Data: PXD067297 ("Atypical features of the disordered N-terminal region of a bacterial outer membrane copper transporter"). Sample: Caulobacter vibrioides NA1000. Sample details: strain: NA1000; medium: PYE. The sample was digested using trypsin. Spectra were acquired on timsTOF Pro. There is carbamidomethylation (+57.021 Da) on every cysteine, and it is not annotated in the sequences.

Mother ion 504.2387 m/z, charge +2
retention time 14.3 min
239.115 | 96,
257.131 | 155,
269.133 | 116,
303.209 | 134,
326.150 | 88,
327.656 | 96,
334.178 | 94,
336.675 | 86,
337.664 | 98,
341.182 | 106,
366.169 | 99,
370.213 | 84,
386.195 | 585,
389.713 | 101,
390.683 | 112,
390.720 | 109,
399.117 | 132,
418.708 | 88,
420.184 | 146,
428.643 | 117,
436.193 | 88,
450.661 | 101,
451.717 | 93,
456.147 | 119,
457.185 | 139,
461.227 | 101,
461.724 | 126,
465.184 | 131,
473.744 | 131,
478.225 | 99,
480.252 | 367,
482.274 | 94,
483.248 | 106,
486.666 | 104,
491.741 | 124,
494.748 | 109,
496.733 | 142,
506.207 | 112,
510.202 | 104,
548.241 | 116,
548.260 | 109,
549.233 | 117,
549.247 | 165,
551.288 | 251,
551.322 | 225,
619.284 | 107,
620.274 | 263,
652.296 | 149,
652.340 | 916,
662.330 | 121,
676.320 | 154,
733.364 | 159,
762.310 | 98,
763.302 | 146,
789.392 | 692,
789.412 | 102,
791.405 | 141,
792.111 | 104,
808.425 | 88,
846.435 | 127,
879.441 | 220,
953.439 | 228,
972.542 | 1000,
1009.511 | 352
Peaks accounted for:
y4: 480.252
y5: 551.288
y6: 652.340
y7: 789.392
b4: 457.185
y7-H2O^2: 386.195
y8-H2O^2: 451.717
b5-H2O: 510.202
Matches:
1. SMHTAAAYR | near certain
Modified residues: none
Calculated mass: 1006.4654 Da
Precursor mass error: -2.6 ppm
Intensity explained: 28%
Backbone bonds with an ion: 4 of 8
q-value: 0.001
Measured neutral mass: 1006.463 Da
Order not fixed by the main ion series: S1-M2, A6-R9